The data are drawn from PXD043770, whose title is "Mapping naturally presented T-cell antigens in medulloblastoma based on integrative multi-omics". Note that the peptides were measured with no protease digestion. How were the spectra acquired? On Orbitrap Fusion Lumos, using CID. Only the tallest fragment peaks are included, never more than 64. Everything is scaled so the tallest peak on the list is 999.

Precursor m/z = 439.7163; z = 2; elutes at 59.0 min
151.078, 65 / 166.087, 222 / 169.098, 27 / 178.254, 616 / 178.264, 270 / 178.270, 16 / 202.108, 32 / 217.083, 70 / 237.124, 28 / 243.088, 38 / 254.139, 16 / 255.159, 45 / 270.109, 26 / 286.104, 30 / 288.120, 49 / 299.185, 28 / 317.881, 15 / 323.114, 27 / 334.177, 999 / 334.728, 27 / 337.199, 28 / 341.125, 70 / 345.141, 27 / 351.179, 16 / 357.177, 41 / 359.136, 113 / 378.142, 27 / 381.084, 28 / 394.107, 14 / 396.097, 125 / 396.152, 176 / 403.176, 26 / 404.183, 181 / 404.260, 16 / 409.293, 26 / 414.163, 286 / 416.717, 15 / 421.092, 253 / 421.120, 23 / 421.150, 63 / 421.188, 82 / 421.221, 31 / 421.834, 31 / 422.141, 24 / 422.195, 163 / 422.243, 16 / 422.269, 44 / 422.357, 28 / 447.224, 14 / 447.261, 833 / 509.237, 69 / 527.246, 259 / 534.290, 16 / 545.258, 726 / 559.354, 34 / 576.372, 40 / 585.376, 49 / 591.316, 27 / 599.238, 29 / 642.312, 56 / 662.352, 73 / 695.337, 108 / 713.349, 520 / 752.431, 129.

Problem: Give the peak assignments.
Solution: {"166.087": "y1", "237.124": "y2", "334.177": "y3", "447.261": "y4", "534.290": "y5", "591.316": "y6", "662.352": "y7", "217.083": "b2", "288.120": "b3", "345.141": "b4", "545.258": "b6", "642.312": "b7", "713.349": "b8", "270.109": "b3-H2O", "414.163": "b5-H2O", "527.246": "b6-H2O", "695.337": "b8-H2O", "169.098": "internal PA"}

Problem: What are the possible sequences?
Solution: SEAGSLPAF
Probability correct: 0.99

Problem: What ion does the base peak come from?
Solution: Peak at m/z 334.177, assigned y3: the last 3 residues (PAF), charge 1+.